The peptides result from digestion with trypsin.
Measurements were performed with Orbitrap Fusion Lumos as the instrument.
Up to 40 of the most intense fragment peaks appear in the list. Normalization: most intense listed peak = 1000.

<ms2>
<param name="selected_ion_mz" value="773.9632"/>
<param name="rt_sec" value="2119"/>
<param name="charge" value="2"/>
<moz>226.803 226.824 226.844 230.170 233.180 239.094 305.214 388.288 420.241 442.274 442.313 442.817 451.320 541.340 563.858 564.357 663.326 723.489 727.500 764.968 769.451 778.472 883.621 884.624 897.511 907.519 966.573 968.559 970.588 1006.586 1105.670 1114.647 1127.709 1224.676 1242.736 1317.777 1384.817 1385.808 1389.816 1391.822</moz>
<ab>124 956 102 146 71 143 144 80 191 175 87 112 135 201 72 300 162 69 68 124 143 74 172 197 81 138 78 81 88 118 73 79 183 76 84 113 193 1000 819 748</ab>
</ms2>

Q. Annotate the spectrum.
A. 451.32 -> y1; 778.47 -> y4; 907.52 -> y5; 1006.59 -> y6; 442.27 -> b1; 541.34 -> b2; 769.45 -> b4; 897.51 -> b5; 968.56 -> b6; 764.97 -> parent-18^2+; 305.21 -> tag ion

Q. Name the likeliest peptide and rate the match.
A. (tmtpro)-HVVEQAQK(tmtpro)
Confidence: 99%

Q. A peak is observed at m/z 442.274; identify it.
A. For m/z 442.274, the assignment is b1: the first residue (H), charge 1+.

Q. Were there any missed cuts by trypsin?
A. No missed sites.